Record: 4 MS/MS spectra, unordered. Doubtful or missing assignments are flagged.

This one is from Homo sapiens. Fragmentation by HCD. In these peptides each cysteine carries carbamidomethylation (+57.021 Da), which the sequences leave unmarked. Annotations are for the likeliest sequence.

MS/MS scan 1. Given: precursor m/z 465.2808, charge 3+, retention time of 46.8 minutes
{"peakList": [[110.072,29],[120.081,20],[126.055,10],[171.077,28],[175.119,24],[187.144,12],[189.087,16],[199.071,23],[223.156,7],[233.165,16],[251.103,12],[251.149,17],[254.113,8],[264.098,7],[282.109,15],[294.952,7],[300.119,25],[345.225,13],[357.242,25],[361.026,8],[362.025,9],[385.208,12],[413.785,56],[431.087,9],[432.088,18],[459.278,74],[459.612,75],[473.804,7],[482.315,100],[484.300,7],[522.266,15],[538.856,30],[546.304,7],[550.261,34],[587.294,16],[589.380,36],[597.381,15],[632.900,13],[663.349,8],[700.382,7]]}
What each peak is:
345.23 y3 +LRG
357.24 y6++ +VLR
413.79 y7++ +L
482.32 y8++ +H
538.86 y9++ +L
589.38 y10++ +T
632.90 y11++ +S
484.30 y4-NH3
597.38 y5-NH3
473.80 y8-NH3++
199.07 b2-H2O
300.12 b3-H2O
550.26 b5-H2O
663.35 b6-H2O
189.09 a2
459.28 p-H2O+++
223.16 int(LH-CO)
251.15 int(LH)
110.07 immonium H
459.61 p-H2O+++ M+1
Proposed sequence: ESTLHLVLRLRG
Estimated probability: 99%
Also possible: none
Calculated mass: 1392.8201 Da; Intensity explained: 70%

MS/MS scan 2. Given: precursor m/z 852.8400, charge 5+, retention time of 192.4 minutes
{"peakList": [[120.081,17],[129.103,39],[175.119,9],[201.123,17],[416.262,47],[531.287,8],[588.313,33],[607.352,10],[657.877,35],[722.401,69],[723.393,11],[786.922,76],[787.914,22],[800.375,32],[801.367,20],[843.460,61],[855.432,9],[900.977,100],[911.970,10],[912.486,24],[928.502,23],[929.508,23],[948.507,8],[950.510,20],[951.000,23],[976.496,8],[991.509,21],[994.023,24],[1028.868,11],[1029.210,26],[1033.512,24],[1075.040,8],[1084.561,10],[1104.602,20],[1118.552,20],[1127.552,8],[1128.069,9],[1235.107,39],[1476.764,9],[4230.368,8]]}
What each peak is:
175.12 y1 +R
416.26 y4 +GIA
531.29 y5 +D
588.31 y6 +G
607.35 y12++
657.88 y13++ +T
722.40 y14++ +E
786.92 y15++ +E
843.46 y16++ +L
900.98 y17++ +D
950.51 y18++ +V
1028.87 y29+++
994.02 b18++
201.12 int(SI)
1029.21 y29+++ M+1
Proposed sequence: [+42.0106]-QKTGTAEMSSILEERILGADTSVDLEETGRVLSIGDGIAR
Estimated probability: 90%
Also possible: none
Calculated mass: 4259.1591 Da; Intensity explained: 55%; Taxon: Homo sapiens

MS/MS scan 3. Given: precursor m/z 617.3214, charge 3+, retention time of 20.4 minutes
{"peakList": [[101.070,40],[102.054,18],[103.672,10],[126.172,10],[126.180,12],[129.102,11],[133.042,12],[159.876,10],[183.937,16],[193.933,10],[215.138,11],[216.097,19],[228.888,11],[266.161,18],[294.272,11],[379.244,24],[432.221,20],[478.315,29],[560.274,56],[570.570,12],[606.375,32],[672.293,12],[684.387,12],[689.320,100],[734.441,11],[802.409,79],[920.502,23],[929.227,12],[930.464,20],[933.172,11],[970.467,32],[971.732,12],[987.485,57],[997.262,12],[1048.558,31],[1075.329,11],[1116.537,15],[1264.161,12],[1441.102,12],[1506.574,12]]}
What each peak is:
432.22 y3 +QER
560.27 y4 +Q
689.32 y5 +E
802.41 y6 +L
930.46 y7 +Q
987.49 y8 +G
1116.54 y9 +E
266.16 b2 +KH
379.24 b3 +L
478.32 b4 +V
606.38 b5 +Q
734.44 b6 +Q
920.50 b8 +EG
1048.56 b9 +Q
672.29 y5-NH3
970.47 y8-NH3
101.07 immonium Q
102.05 immonium E
Proposed sequence: KHLVQQEGQLEQQER
Estimated probability: 99%
Also possible: none
Calculated mass: 1848.9442 Da; Intensity explained: 70%; Taxon: Homo sapiens

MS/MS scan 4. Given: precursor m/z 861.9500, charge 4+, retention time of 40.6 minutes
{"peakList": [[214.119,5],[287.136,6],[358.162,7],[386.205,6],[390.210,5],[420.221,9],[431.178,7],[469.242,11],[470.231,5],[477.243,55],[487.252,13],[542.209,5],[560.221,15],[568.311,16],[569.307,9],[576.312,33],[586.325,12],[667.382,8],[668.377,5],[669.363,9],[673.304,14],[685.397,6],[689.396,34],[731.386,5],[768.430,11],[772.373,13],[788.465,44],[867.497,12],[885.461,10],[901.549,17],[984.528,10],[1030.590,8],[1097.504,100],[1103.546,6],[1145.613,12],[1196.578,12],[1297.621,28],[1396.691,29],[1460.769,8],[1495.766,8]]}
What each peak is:
390.21 y3 +SQR
1097.50 y9
1196.58 y10 +V
1297.62 y11 +T
1396.69 y12 +V
1495.77 y13 +V
984.53 b9-H2O
287.14 int(TNA)
386.21 int(VTNA)
Proposed sequence: TKMKEIAEAYLGKTVTNAVVTVPAYFNDSQR
Estimated probability: 60%
Also possible: none